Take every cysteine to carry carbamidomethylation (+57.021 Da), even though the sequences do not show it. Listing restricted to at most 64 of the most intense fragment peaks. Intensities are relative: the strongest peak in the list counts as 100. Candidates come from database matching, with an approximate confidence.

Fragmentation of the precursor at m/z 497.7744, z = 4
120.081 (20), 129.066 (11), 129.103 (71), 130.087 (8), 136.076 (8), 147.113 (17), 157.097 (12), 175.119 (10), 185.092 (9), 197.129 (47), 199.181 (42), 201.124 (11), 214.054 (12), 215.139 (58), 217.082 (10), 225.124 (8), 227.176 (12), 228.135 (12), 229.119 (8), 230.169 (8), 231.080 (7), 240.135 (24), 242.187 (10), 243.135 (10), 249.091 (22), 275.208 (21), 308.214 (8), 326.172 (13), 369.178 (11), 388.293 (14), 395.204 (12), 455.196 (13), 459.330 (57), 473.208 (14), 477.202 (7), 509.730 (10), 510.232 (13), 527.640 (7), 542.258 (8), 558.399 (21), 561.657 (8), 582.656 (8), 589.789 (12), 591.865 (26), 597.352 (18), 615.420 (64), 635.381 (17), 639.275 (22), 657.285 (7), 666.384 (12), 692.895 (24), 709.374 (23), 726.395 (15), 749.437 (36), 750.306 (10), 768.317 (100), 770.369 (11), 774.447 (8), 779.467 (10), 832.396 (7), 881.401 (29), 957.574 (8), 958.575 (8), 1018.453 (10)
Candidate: EITM[Oxidation]LDSPKDNIGVALKK
Confidence in the match: firm, 99%
Modifications: oxidation on M4
Theoretical neutral mass: 1987.0660 Da
Cleavages seen: 12 of 17
Residues the ladder does not order: E1-I2, T3-M4, P8-K9, D10-I12
Peak labels: [(129.103, "y1-H2O"), (130.087, "y1-NH3"), (147.113, "y1"), (215.139, "a2"), (225.124, "b2-H2O"), (228.135, "internal-GVA"), (230.169, "y4++"), (243.135, "b2"), (275.208, "y2"), (308.214, "y6++"), (326.172, "b3-H2O"), (388.293, "y3"), (459.330, "y4"), (473.208, "b4-H2O"), (477.202, "internal-TM[Oxidation]LD"), (558.399, "y5"), (582.656, "y16+++"), (591.865, "y11++"), (615.420, "y6"), (635.381, "y12++"), (692.895, "y13++"), (749.437, "y14++"), (957.574, "y9"), (958.575, "y9 isotope")]

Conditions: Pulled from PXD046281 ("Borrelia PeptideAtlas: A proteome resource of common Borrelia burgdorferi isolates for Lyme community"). The sample was prepared from Borreliella burgdorferi. Experimental condition: run type: fraction series; strain: B31-5A4; extract: total proteome, high pH reversed-phase fractionation; fraction: fraction 6.